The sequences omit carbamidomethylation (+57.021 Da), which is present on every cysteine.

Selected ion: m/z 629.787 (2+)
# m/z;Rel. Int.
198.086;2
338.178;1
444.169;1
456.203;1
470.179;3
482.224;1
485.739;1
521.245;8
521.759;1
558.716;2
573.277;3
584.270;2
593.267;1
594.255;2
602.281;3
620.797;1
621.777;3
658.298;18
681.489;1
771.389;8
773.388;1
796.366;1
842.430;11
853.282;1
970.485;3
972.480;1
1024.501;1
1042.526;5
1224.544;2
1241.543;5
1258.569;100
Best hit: GCAQALHSMGAR - probable, 90%
Monoisotopic mass: 1257.5707 Da | Matched intensity: 79% | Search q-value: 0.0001 | From protein: Adenosylhomocysteinase (PDIGIT_LOCUS579, A0A9W4XDB4) | Protein positions: 284-295 | Taxon: Periconia digitata | Measured neutral mass: 1257.559 Da | Stretches of unproven order: G1-A3, S8-R12
Peak labels: precursor (1258.569), y(6) (658.298), y(8) (842.430), y(5) (521.245), y(7) (771.389), y(9) (970.485), b(5)-H2O (470.179), y(9) 2+ (485.739), precursor-H2O 2+ (620.797), y(10)-NH3 (1024.501), LHS internal (338.178)

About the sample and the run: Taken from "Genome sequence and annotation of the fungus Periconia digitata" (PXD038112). Taxon: Periconia digitata. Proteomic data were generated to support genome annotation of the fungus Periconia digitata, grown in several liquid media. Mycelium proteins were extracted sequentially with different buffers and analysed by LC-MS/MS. Experimental condition: strain: Y3 (CNCM I-4278); material: mycelium. The peptides come from proteins digested with trypsin. Recorded on timsTOF Pro.